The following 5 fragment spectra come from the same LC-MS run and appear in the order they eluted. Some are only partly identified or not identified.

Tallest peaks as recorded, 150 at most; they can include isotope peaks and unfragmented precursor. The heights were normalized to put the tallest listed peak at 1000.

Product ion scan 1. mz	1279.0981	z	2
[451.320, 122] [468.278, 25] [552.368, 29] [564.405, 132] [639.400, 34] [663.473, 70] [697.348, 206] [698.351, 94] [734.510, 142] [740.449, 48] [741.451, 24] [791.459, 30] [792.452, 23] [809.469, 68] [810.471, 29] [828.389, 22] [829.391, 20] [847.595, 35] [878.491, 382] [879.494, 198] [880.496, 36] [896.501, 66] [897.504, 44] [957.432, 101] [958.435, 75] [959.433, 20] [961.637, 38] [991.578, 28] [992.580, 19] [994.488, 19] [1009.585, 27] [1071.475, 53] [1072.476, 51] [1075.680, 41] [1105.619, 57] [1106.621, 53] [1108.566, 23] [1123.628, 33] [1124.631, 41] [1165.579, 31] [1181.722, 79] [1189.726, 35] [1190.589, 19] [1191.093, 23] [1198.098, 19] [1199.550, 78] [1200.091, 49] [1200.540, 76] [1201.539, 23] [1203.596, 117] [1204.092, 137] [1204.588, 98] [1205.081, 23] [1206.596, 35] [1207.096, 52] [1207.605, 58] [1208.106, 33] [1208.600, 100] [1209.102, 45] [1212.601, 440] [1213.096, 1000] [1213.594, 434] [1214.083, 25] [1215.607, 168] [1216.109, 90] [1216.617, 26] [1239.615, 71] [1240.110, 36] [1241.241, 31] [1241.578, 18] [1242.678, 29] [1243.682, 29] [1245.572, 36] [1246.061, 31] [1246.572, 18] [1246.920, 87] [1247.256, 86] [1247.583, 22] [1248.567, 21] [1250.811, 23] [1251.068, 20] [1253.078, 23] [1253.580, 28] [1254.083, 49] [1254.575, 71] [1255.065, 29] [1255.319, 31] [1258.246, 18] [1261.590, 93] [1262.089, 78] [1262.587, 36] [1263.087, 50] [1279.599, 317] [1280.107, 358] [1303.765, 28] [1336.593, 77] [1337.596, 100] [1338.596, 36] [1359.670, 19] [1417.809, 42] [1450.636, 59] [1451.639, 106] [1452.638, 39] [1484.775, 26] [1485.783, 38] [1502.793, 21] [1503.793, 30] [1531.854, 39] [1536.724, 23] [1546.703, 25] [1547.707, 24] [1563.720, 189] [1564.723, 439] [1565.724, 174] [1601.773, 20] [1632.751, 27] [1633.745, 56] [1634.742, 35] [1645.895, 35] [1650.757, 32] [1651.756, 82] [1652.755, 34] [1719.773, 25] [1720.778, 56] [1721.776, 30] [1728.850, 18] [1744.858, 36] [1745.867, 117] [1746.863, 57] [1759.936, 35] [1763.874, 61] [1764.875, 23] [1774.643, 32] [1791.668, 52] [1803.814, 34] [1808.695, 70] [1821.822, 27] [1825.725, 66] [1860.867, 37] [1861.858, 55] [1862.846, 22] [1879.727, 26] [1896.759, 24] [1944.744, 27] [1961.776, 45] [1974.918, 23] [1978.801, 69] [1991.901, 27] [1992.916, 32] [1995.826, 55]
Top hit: [TMTpro]-YNDMENQHNLSS[Phospho]TSTK[TMTpro]
Match probability: 95%
Calculated mass: 2556.1813 Da
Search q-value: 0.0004
Marked peaks:
b(3) 697.348
b(10) 1563.720
y(1) 451.320
y(8)-H2O 1203.596
b(5) 957.432
b(8) isotope 1337.596
b(3) isotope 698.351
b(8) 1336.593
b(5) isotope 958.435
y(5)-H3PO4 809.469
y(6)-H3PO4 896.501
b(9) 1450.636
y(13) isotope 1861.858
b(6) 1071.475
b(6) isotope 1072.476
y(4) 740.449
y(6)-H3PO4 isotope 897.504
y(8)-H3PO4 isotope 1124.631
y(13) 1860.867
b(8) 2nd isotope 1338.596
y(3) 639.400
y(8)-H3PO4 1123.628
b(11) 1650.757
y(11)-H3PO4 isotope 1503.793
y(5)-H3PO4 isotope 810.471
y(2) 552.368
y(7)-H3PO4 1009.585
b(11)-H2O 1632.751
b(1) 468.278
b(12)-H3PO4 1719.773
b(10)-NH3 1546.703
b(10)-NH3 isotope 1547.707
y(4) isotope 741.451
y(13) 2nd isotope 1862.846
b(4) 828.389
y(11)-H3PO4 1502.793
b(4) isotope 829.391
b(5) 2nd isotope 959.433
y(6) 994.488

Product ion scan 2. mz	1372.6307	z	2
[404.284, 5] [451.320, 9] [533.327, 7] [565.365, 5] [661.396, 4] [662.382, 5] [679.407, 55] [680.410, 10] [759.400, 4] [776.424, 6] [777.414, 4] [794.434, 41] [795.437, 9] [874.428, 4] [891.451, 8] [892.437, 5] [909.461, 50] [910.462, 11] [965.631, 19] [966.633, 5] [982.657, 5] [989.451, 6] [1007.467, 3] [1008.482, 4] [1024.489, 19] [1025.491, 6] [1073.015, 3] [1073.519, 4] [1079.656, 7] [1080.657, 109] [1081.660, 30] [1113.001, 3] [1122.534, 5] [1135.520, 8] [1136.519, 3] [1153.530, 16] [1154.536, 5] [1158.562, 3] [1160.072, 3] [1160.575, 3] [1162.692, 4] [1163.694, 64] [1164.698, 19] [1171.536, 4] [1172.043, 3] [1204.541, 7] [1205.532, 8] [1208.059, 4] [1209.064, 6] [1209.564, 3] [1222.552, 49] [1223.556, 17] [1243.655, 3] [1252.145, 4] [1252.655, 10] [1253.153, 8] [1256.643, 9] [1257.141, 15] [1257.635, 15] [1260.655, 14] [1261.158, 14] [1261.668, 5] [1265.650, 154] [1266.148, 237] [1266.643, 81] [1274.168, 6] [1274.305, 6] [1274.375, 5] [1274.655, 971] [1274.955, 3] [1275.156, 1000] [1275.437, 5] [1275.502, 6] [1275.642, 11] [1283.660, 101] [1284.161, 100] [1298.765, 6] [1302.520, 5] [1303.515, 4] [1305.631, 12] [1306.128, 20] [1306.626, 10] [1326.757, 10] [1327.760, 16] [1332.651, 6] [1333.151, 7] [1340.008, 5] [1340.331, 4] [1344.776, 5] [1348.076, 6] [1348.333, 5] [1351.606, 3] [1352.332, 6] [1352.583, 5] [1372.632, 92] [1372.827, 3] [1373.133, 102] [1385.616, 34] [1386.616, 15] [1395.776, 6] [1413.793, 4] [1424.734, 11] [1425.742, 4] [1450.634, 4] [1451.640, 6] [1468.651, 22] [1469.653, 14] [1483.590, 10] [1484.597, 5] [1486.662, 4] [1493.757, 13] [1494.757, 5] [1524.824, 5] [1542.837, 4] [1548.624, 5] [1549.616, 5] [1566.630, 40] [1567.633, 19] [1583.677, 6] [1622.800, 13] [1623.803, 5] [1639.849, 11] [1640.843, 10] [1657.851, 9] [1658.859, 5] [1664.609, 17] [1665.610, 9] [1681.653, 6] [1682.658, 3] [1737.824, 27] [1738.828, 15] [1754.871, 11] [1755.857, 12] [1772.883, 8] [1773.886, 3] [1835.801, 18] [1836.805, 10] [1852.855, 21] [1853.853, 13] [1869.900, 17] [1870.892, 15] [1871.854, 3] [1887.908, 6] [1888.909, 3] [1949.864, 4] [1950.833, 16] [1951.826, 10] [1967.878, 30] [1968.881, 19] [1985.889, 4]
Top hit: [TMTpro]-VEK[TMTpro]DT[Phospho]YS[Phospho]EDDDNNK[TMTpro]
Match probability: 99%
Calculated mass: 2743.2449 Da
Marked peaks:
b(4) 1080.657
precursor++ isotope 1373.133
precursor++ 1372.632
b(5)-H3PO4 1163.694
y(3) 679.407
y(5) 909.461
y(8)-H3PO4 1222.552
y(4) 794.434
y(10)-H3PO4 1566.630
y(9)-H3PO4 1385.616
b(11)-H3PO4 1967.878
b(4) isotope 1081.660
b(9)-H3PO4 1737.824
b(10)-H3PO4 1852.855
y(10)-H3PO4 isotope 1567.633
b(11)-H3PO4 isotope 1968.881
y(6) 1024.489
b(3) 965.631
b(5)-H3PO4 isotope 1164.698
b(9) 1835.801
y(8)-H3PO4 isotope 1223.556
y(10) 1664.609
y(7) 1153.530
b(10) 1950.833
y(9)-H3PO4 isotope 1386.616
b(9)-H3PO4 isotope 1738.828
b(7)-H3PO4 1493.757
b(8)-H3PO4 1622.800
b(10)-H3PO4 isotope 1853.853
y(5) isotope 910.462
b(6) 1424.734
b(10) isotope 1951.826
b(9) isotope 1836.805
y(9) 1483.590
b(6)-H3PO4 1326.757
y(3) isotope 680.410
y(10) isotope 1665.610
y(1) 451.320
y(4) isotope 795.437
y(7)-H2O 1135.520
y(5)-H2O 891.451
b(2) 533.327
y(4)-H2O 776.424
y(6) isotope 1025.491
y(11)-H3PO4 1681.653
b(3) isotope 966.633
b(7)-H3PO4 isotope 1494.757
b(1) 404.284
y(3)-NH3 662.382
y(7) isotope 1154.536
y(2) 565.365
y(9) isotope 1484.597
y(8)-H2O 1302.520
y(5)-NH3 892.437
b(8)-H3PO4 isotope 1623.803
y(4)-NH3 777.414
b(6) isotope 1425.742
y(8)-H2O isotope 1303.515
y(3)-H2O 661.396
y(11)-H3PO4 isotope 1682.658
y(6)-NH3 1007.467
b(5)-H2O 1243.655
y(7)-H2O isotope 1136.519

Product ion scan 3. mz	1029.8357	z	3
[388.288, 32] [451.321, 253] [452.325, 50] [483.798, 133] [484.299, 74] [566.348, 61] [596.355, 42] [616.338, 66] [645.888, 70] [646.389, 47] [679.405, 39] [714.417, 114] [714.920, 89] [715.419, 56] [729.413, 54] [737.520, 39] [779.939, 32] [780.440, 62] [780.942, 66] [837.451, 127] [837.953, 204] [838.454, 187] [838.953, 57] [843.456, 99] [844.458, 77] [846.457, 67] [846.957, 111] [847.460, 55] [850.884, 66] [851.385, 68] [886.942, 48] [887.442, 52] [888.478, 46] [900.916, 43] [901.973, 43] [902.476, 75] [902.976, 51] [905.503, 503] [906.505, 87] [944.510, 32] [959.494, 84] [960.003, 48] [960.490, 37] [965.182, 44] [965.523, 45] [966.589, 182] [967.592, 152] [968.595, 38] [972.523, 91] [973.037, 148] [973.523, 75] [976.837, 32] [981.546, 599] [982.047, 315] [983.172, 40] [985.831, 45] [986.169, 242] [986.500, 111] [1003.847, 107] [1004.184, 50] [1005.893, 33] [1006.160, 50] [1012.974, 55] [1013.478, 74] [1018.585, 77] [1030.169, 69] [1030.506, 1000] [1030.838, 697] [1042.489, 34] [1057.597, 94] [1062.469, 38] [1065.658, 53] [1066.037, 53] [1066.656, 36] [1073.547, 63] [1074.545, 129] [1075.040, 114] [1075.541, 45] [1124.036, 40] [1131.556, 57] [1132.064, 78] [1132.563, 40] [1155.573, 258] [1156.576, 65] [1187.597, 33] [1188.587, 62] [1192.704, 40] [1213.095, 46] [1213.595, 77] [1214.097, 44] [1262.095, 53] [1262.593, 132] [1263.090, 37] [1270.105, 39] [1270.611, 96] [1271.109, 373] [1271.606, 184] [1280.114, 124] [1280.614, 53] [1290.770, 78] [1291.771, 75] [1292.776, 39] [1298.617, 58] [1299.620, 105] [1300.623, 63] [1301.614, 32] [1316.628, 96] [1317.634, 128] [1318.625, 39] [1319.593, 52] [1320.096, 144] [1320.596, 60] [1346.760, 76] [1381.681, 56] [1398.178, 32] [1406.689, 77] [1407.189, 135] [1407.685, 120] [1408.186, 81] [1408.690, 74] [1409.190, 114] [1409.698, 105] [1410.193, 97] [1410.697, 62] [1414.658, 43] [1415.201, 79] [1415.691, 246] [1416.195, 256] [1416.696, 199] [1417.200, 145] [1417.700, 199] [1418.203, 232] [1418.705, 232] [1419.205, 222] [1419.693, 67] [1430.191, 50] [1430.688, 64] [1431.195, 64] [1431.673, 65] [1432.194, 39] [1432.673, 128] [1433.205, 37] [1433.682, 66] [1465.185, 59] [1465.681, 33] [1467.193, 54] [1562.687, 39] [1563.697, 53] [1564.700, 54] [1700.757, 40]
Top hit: [TMTpro]-K[TMTpro]NDVGS[Phospho]VHMDENTENYDK[TMTpro]
Match probability: 99%
Calculated mass: 3086.4838 Da
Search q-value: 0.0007
Marked peaks:
y(1) 451.321
b(10)-H3PO4++ isotope 837.953
b(10)-H3PO4++ 2nd isotope 838.454
b(3) 966.589
b(3) isotope 967.592
b(3)++ 483.798
y(8) isotope 1317.634
b(10)-H3PO4++ 837.451
b(8)-H3PO4++ 714.417
y(4) 843.456
b(17)-H3PO4++ isotope 1270.611
y(8) 1316.628
b(8)-H3PO4++ isotope 714.920
b(7)-H3PO4 1290.770
y(4) isotope 844.458
b(11)-H3PO4++ isotope 902.476
b(7)-H3PO4 isotope 1291.771
b(3)++ isotope 484.299
b(7)-H3PO4++ 645.888
y(9) 1431.673
y(6) 1073.547
y(2) 566.348
y(8)-H2O 1298.617
b(10)-H3PO4++ 3rd isotope 838.953
b(8)-H3PO4++ 2nd isotope 715.419
y(10) 2nd isotope 1564.700
y(3) 729.413
y(10) isotope 1563.697
b(4) 1065.658
b(11)-H3PO4++ 2nd isotope 902.976
y(1) isotope 452.325
b(7)-H3PO4++ isotope 646.389
b(11)-H3PO4++ 901.973
b(6)-H3PO4++ 596.355
b(17)-H3PO4++ 1270.105
y(10) 1562.687
b(1) 737.520
b(7)-H3PO4 2nd isotope 1292.776
b(3) 2nd isotope 968.595
b(4) isotope 1066.656
y(7) 1187.597
b(9)-H3PO4++ 779.939

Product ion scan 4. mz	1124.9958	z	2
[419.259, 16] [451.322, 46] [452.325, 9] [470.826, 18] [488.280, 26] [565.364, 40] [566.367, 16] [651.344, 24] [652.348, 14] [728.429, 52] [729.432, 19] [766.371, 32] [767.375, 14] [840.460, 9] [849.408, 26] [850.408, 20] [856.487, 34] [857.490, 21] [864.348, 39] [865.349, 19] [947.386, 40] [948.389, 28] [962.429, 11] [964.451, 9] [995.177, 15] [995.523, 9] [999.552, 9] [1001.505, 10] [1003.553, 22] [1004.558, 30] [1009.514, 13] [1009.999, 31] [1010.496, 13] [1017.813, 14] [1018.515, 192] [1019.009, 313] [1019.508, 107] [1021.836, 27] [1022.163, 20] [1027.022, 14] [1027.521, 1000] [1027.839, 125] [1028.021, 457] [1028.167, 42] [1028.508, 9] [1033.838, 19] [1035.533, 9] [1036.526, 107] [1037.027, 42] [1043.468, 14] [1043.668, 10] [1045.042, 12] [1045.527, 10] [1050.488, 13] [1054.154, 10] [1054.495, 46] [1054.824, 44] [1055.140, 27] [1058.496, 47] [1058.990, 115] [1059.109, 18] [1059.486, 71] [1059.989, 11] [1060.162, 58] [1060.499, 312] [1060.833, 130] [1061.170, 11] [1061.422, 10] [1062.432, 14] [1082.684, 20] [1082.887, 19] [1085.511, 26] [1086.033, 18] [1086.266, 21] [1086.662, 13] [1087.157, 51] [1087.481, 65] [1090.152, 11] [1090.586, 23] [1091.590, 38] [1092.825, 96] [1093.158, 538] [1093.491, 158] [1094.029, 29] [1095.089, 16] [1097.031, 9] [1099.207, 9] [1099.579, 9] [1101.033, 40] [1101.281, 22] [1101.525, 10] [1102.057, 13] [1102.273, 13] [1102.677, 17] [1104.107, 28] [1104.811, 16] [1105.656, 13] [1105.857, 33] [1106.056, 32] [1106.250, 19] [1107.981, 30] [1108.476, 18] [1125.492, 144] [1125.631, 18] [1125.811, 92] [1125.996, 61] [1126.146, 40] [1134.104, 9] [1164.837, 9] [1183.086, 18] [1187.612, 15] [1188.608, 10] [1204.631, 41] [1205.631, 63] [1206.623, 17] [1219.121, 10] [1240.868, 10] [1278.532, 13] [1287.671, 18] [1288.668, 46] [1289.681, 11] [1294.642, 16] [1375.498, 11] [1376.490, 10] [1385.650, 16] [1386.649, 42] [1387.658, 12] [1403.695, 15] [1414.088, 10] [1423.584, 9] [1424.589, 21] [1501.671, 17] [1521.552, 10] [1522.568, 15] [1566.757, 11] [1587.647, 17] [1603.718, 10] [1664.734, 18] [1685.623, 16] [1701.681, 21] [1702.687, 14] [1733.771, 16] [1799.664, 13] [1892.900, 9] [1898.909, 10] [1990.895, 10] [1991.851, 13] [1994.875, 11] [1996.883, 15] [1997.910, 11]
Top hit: [TMTpro]-NS[Phospho]YDT[Phospho]NSFQYNK[TMTpro]
Match probability: 90%
Calculated mass: 2247.9736 Da
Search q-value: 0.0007
Marked peaks:
y(3) 728.429
y(1) 451.322
y(7) 1204.631
b(5)-H3PO4 947.386
y(2) 565.364
b(4) 864.348
y(4) 856.487
b(4)-H3PO4 766.371
b(5)-H3PO4 isotope 948.389
b(2)-H3PO4 488.280
b(3)-H3PO4 651.344
y(6) 1090.586
y(5) 1003.553
y(4) isotope 857.490
b(4) isotope 865.349
y(3) isotope 729.432
y(8)-H3PO4 1287.671
b(1) 419.259
y(2) isotope 566.367
y(8) 1385.650
y(7)-NH3 1187.612
b(4)-H3PO4 isotope 767.375
b(3)-H3PO4 isotope 652.348
b(8)-H2O 1375.498
y(7)-NH3 isotope 1188.608
b(8)-H2O isotope 1376.490
b(6)-H3PO4 1061.422
b(9)-H3PO4 1423.584
y(1) isotope 452.325

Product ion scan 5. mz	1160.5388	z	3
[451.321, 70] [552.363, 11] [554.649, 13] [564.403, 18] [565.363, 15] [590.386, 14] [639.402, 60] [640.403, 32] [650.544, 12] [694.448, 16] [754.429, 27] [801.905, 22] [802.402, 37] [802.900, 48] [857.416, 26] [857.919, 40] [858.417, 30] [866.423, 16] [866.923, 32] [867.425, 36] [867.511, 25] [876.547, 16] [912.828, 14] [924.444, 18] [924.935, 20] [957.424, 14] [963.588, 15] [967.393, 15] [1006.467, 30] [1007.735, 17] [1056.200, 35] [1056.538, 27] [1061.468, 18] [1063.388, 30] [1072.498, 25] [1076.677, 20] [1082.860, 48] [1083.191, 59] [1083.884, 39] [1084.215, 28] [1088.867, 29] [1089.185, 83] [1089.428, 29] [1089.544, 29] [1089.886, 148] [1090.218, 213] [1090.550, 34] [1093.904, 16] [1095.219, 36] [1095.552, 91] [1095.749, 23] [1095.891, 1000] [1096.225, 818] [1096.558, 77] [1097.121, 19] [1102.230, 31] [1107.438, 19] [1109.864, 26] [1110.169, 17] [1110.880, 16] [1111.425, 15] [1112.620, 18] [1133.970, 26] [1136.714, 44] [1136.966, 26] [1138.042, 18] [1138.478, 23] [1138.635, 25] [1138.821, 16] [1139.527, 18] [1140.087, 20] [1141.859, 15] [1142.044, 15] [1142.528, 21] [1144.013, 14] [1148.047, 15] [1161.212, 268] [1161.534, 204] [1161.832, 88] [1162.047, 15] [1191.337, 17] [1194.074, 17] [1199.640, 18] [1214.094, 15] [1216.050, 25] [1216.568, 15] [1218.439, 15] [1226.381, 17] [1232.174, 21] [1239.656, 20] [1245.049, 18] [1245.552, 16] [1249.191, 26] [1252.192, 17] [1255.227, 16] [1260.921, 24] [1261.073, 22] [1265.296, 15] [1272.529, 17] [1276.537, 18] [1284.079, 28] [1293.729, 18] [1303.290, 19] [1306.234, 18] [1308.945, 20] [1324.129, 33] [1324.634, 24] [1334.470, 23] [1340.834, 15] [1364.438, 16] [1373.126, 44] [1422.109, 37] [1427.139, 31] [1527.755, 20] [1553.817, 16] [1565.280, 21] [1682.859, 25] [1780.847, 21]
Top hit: [TMTpro]-LLYS[Phospho]ISLES[Phospho]YDEPEHNEELDSK[TMTpro]T
Match probability: 30%
Alternative assignments: [TMTpro]-LLYSIS[Phospho]LES[Phospho]YDEPEHNEELDSK[TMTpro]T (30%); [TMTpro]-LLYSIS[Phospho]LESY[Phospho]DEPEHNEELDSK[TMTpro]T (15%); [TMTpro]-LLYS[Phospho]ISLESY[Phospho]DEPEHNEELDSK[TMTpro]T (10%); none of these (15%)
Marked peaks (top candidate):
y(3) 639.402
y(11)++ 2nd isotope 802.900
y(12)-NH3++ 857.919
y(11)++ isotope 802.402
y(12)++ 2nd isotope 867.425
y(12)++ isotope 866.923
y(3) isotope 640.403
y(12)-NH3++ isotope 858.417
y(4) 754.429
y(12)-H2O++ 857.416
y(5) 867.511
y(11)++ 801.905
b(7)-H3PO4 1076.677
y(8) 1239.656
y(18)-NH3++ 1245.049
y(18)-NH3++ isotope 1245.552
y(12)++ 866.423
b(5)-H3PO4 876.547
b(3) 694.448
b(6)-H3PO4 963.588
y(2) 552.363

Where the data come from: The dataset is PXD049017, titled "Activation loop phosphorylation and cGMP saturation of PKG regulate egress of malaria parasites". The sample originates from Plasmodium falciparum 3D7. The study examines how stimulation loop phosphorylation (T695) and cGMP binding regulate the Plasmodium falciparum cGMP-dependent protein kinase PKG during egress. Schizonts from a PKG-GFP control line and rapamycin-treated T695A and T695E mutant lines were synchronised with compound 2, released for 15 minutes, and profiled by TMTpro 18-plex phosphoproteomics. All conditions are mixed in each run. Saponin-lysed schizonts, urea extraction, LysC/trypsin digestion, TMTpro 18-plex labelling, SMOAC (TiO2 and Fe-NTA) phosphopeptide enrichment, high-pH reversed-phase fractionation; nanoLC on 50 cm EASY-Spray column, Orbitrap DDA with HCD MS2 and SPS MS3. Sample conditions: strain: 3D7; material: schizonts; treatment: compound 2 for 2 h then washout for 15 min; extract: phosphopeptides (SMOAC TiO2 and Fe-NTA), high pH reversed-phase fraction; tmt mix: PKG-GFP control, pkg T695A and pkg T695E lines (rapamycin treated), 3 biological x 2 technical replicates; fraction: 4. Protease used: trypsin. Acquisition details: instrument Orbitrap Eclipse, fragmentation CID.